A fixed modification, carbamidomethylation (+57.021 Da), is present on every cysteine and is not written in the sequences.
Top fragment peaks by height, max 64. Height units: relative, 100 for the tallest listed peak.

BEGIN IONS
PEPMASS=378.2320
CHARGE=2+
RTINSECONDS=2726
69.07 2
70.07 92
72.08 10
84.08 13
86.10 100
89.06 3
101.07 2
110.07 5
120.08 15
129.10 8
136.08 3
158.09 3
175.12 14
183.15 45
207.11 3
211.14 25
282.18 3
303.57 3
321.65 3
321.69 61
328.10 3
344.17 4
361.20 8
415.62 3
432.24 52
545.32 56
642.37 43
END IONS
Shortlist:
- IPKAGNR - 70%
Observed mass: 754.449 Da
Annotated peaks: 70.07 is Imm-P | 84.08 is Imm-K-17 | 86.10 is Imm-L/I | 158.09 is y1-17 | 175.12 is y1 | 183.15 is a2 | 211.14 is b2 | 321.69 is y6^2+ | 545.32 is y5 | 642.37 is y6

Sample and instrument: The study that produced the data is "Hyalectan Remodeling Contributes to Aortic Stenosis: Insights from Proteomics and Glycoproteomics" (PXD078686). The specimen is from Homo sapiens. Experimental condition: material: aortic valve leaflet; extract: 4 M guanidine hydrochloride extract (core matrisome), deglycosylated. Enzyme used for proteolysis: trypsin. Mass spectrometer Q Exactive HF, fragmentation HCD.